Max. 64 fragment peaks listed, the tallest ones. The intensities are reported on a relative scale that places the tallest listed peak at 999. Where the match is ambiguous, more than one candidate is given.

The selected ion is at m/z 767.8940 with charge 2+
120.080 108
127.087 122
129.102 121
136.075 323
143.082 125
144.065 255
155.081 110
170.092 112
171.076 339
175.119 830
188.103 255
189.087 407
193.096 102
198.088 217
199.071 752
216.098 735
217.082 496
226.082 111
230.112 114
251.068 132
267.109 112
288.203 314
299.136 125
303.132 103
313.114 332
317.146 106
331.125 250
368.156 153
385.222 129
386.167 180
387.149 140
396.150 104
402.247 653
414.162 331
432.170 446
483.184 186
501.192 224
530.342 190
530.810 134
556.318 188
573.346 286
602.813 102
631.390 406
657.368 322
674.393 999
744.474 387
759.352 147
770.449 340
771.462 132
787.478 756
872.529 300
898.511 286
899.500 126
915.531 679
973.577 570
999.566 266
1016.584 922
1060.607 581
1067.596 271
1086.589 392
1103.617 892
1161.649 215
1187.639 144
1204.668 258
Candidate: DTNTSTQLTK[Carbamyl]NIR
Probability correct: 0.90
Molecular formula: C61H107N21O25
Calculated monoisotopic mass: 1533.7747 Da
Share of listed intensity explained: 68%
Cleavages seen: 11 of 12
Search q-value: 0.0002
From protein: Inosine-5'-monophosphate dehydrogenase (guaB, A0A918PQE3)
Residues: 31-43
Taxon: Echinicola pacifica
Precursor neutral mass: 1533.773 Da
Residues the ladder does not order: D1-T2
Peak identities: 175.119: y1 | 188.103: internal TN-28 | 189.087: a2 | 198.088: internal TN-18 | 199.071: b2-18 | 216.098: internal TN | 217.082: b2 | 230.112: internal TQ | 288.203: y2 | 299.136: internal TNT-18 | 303.132: a3 | 313.114: b3-18 | 317.146: internal TNT | 331.125: b3 | 385.222: y3-17 | 402.247: y3 | 414.162: b4-18 | 432.170: b4 | 501.192: b5-18 | 556.318: y4-17 | 573.346: y4 | 657.368: y5-17 | 674.393: y5 | 770.449: y6-17 | 787.478: y6 | 898.511: y7-17 | 915.531: y7 | 999.566: y8-17 | 1016.584: y8 | 1086.589: y9-17 | 1103.617: y9 | 1187.639: y10-17 | 1204.668: y10

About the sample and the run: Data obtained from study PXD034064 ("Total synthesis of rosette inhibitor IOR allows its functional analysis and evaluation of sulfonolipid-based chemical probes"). The peptides come from proteins digested with trypsin.